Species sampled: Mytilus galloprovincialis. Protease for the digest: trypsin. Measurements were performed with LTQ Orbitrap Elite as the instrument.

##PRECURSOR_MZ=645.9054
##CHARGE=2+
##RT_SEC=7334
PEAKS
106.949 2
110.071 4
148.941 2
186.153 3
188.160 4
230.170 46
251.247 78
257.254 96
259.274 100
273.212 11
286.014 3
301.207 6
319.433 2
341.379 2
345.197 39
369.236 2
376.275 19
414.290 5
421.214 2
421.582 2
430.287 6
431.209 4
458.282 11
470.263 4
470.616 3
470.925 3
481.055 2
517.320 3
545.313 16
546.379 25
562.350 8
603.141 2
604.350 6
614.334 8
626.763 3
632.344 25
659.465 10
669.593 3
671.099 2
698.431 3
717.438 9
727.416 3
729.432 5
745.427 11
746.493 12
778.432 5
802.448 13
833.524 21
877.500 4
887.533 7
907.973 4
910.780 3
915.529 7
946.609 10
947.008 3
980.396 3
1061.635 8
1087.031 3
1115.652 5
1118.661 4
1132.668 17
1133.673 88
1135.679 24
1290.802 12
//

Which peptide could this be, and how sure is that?
[TMT6plex]-DISSIGLK[TMT6plex]
Est. probability: 99%

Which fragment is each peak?
  376.275 y1
  546.379 y3
  659.465 y4
  746.493 y5
  833.524 y6
  946.609 y7
  345.197 b1
  458.282 b2
  545.313 b3
  632.344 b4
  745.427 b5
  802.448 b6
  915.529 b7
  614.334 b4-H2O
  727.416 b5-H2O
  430.287 a2
  517.320 a3
  604.350 a4
  887.533 a7
  1290.802 prec
  230.170 whole tag

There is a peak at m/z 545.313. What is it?
The ion b3 gives the peak at m/z 545.313; it corresponds to the first 3 residues (DIS), charge 1+.

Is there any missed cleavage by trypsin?
No.

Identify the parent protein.
Cullin-associated NEDD8-dissociated protein 1 (MGAL_10B048999, A0A8B6GZC3), residues 58 to 65.

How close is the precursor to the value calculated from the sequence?
The theoretical m/z is 645.9053, which gives an error of +0.2 ppm.